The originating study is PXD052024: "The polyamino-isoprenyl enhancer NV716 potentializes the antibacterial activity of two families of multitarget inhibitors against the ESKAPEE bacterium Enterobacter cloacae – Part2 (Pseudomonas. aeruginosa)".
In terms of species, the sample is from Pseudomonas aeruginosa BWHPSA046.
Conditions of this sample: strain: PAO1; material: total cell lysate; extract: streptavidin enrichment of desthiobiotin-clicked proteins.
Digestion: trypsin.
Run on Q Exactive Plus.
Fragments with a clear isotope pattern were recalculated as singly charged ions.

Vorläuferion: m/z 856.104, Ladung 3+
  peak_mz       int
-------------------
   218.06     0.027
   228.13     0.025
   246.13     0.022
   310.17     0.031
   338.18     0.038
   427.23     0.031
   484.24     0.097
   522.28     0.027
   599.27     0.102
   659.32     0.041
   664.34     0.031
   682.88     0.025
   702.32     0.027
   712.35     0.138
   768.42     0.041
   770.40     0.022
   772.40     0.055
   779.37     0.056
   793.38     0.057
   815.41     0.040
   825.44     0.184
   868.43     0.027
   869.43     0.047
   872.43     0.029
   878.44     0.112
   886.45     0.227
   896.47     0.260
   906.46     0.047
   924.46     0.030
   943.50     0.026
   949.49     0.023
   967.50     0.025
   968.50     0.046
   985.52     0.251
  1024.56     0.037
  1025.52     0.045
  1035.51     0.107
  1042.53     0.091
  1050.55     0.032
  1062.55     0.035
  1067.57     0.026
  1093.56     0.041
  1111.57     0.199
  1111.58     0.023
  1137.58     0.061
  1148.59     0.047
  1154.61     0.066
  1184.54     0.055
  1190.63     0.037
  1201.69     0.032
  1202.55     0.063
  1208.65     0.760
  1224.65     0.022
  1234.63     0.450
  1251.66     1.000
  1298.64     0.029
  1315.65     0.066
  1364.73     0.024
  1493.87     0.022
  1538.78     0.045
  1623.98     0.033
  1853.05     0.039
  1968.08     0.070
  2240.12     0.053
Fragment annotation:
y2 +YK: 310.17
y4 +SS: 484.24
y5 +D: 599.27
y6 +L: 712.35
y7 +L: 825.44
y8 +A: 896.47
y9 +K(+43.01): 1067.57
y10 +S: 1154.61
y11 +P: 1251.66
y12 +I: 1364.73
y12++: 682.88
b7: 659.32
b8 +L: 772.40
b9 +N: 886.45
b10 +V: 985.52
b11 +G: 1042.53
b12 +C(+57.02): 1202.55
b13 +I: 1315.65
y9-NH3: 1050.55
y10-NH3: 1137.58
y11-NH3: 1234.63
b9-H2O: 868.43
b9-NH3: 869.43
b10-H2O: 967.50
b11-NH3: 1025.52
b12-H2O: 1184.54
b22-NH3: 2240.12
int. GC(+57.02): 218.06
int. LN: 228.13
int. PSK(+43.01)A: 427.23
Candidate sequences:
  VALGGTC(+57.02)LNVGC(+57.02)IPSK(+43.01)ALLDSSYK (confidence 0.90)
PTMs: carbamidomethylation on C7, carbamidomethylation on C12 and carbamylation on K16; Bond coverage: 15 of 23; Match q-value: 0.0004; From protein: Dihydrolipoyl dehydrogenase (lpdG, Q9I3D1); Residues: 43-66; Taxon: Pseudomonas aeruginosa; Neutral mass: 2565.290 Da; Order not fixed by the main ion series: V1-C7, Y23-K24